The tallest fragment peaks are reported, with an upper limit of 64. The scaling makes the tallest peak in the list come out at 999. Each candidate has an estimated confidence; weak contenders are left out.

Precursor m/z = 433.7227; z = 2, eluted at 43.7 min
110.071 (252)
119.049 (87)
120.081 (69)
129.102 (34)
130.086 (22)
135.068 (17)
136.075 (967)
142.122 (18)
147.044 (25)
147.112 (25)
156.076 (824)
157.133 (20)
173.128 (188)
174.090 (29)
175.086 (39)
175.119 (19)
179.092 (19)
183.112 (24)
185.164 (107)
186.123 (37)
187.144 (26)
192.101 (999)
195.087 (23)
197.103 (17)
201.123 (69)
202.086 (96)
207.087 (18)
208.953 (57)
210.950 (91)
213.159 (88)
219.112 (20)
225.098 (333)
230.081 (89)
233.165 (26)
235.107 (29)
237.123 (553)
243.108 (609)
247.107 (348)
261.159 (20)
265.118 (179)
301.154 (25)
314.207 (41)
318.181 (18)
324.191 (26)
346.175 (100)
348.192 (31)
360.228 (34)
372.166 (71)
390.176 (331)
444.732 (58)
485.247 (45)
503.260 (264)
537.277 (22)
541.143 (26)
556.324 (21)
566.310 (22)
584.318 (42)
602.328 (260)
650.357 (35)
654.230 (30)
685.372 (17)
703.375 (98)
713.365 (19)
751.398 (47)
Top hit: YTVLFSH - 0.99
Modified residues: none
Precursor error: -2.9 ppm
Explained intensity: 73%
Backbone bonds with an ion: 6 of 6
Protein: Alpha/beta hydrolase domain-containing protein 17A (ABHD17A, Q96GS6)
Residues: 112-118
What each peak is: {"110.071": "H immonium", "120.081": "F immonium", "136.075": "Y immonium", "156.076": "y1", "173.128": "internal TV-CO", "183.112": "internal TV-H2O", "185.164": "internal VL-CO", "201.123": "internal TV", "213.159": "internal VL", "225.098": "y2-H2O", "233.165": "internal LF-CO", "235.107": "internal FS", "237.123": "a2", "243.108": "y2", "247.107": "b2-H2O", "261.159": "internal LF", "265.118": "b2", "314.207": "internal TVL", "346.175": "b3-H2O", "348.192": "internal LFS", "360.228": "internal VLF", "372.166": "y3-H2O", "390.176": "y3", "485.247": "y4-H2O", "503.260": "y4", "584.318": "y5-H2O", "602.328": "y5", "685.372": "y6-H2O", "703.375": "y6"}

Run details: organism=Homo sapiens. Fragmentation was done with HCD.